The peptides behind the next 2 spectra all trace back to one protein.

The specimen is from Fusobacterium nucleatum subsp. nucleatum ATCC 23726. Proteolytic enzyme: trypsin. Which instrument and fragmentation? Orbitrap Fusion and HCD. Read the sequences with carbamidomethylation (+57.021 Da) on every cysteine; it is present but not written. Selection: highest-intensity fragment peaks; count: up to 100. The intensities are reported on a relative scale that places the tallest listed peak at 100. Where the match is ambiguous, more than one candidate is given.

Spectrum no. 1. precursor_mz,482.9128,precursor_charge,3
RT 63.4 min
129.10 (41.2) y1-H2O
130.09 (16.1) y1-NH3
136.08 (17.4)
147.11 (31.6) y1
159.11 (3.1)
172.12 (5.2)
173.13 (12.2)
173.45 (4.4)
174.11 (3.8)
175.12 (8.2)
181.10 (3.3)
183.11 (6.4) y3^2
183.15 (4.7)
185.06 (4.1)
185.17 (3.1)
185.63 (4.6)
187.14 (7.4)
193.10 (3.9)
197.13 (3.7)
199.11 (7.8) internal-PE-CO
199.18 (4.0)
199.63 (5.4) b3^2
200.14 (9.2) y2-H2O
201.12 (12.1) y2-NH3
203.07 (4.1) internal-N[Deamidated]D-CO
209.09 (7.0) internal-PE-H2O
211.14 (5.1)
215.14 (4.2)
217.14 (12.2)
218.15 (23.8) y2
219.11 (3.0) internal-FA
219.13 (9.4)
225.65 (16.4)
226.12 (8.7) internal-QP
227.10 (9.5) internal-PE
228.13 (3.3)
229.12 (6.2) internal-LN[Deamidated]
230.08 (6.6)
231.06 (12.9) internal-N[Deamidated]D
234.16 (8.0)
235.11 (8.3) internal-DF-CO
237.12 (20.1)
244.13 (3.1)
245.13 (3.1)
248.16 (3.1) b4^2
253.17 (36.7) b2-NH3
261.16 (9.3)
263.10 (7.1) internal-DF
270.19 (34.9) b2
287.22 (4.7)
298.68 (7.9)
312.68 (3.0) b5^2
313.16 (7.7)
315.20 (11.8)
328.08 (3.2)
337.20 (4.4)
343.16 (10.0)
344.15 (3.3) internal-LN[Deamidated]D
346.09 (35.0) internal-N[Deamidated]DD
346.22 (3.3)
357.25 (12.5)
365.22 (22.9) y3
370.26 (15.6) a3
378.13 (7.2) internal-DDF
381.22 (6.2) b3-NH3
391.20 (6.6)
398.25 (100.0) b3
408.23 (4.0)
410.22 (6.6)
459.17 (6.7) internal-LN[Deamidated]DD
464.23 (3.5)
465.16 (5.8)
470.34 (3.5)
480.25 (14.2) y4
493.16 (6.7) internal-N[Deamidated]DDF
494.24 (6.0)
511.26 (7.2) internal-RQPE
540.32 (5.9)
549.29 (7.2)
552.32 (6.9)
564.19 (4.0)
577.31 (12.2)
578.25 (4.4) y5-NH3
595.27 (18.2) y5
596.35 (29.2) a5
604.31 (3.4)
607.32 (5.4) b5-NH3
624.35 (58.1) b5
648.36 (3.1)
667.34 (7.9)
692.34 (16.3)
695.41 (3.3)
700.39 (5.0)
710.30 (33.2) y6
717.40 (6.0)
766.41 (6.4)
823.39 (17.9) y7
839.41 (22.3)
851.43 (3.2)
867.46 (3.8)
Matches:
1) LRQPELN[Deamidated]DDFAK: 99%

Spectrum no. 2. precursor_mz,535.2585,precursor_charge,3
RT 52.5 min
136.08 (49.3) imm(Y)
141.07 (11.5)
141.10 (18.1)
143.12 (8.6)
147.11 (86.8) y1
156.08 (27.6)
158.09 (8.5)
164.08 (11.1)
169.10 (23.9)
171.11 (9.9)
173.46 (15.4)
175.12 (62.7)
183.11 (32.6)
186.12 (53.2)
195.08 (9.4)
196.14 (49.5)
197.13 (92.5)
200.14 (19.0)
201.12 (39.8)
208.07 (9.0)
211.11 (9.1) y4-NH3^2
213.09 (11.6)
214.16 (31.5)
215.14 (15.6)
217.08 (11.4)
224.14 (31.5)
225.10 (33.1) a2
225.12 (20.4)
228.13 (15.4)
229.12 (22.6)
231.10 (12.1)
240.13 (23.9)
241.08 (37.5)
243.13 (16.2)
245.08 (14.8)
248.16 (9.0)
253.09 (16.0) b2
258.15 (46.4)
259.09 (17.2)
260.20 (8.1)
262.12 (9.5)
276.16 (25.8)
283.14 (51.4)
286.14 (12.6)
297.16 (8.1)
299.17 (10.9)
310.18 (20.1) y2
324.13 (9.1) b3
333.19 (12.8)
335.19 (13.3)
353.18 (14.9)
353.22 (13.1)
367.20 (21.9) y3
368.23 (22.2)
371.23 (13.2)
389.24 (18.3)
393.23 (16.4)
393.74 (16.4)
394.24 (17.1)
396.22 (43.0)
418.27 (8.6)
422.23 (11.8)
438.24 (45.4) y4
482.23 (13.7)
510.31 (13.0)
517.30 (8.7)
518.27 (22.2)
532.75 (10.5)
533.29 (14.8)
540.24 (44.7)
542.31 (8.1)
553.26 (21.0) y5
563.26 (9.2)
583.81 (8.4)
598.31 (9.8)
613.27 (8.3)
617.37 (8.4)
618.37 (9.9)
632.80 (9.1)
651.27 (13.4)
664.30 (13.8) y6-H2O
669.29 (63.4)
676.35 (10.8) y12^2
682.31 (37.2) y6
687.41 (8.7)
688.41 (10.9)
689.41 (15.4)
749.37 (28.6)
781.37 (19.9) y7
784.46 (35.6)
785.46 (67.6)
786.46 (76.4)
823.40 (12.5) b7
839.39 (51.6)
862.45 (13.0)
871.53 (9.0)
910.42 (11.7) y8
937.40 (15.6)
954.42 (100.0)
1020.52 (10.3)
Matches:
1) N[Deamidated]HAKLEEVEDAGYK: 98%

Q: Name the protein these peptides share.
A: Trigger factor (tig, Q8R5Z2).

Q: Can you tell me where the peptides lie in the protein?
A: NHAKLEEVEDAGYK (145-158), LRQPELNDDFAK (244-255).

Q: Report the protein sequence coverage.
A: They account for 26 of the protein's 429 residues (6%).